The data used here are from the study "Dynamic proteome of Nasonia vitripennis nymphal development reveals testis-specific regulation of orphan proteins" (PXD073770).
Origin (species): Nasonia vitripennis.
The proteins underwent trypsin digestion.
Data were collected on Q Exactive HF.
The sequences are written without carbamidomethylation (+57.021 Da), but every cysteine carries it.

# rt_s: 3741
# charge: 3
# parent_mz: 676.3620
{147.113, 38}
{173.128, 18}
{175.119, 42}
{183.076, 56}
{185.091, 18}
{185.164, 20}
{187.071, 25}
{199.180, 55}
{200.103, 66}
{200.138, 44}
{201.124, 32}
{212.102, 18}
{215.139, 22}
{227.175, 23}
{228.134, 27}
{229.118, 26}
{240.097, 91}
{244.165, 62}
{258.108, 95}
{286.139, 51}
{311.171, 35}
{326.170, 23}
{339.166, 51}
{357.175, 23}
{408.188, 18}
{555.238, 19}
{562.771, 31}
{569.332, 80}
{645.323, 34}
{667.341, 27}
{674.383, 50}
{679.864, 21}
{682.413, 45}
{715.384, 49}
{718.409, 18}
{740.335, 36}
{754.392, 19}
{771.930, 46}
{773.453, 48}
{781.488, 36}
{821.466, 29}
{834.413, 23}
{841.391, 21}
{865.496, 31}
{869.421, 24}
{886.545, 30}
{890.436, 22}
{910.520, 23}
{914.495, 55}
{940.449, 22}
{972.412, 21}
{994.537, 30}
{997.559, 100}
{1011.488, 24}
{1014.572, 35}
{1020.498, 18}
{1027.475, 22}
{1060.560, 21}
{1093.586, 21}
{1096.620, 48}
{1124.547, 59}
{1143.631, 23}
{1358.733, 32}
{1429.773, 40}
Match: AQGEVIASQEQLVEELRK
P(correct): 99%
Molecular formula: C86H147N25O31 | Error: -2.6 ppm | Backbone bonds with an ion: 10 of 17 | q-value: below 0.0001
Assignments: 147.11 -> y1, 674.38 -> y5, 773.45 -> y6, 886.55 -> y7, 1143.63 -> y9, 1358.73 -> y11, 679.86 -> y11++, 1429.77 -> y12, 715.38 -> y12++, 771.93 -> y13++, 821.47 -> y14++, 914.50 -> y16++, 200.10 -> b2, 200.14 -> y3-NH3++, 997.56 -> y8-NH3, 183.08 -> b2-NH3, 240.10 -> b3-NH3, 286.14 -> internal GEV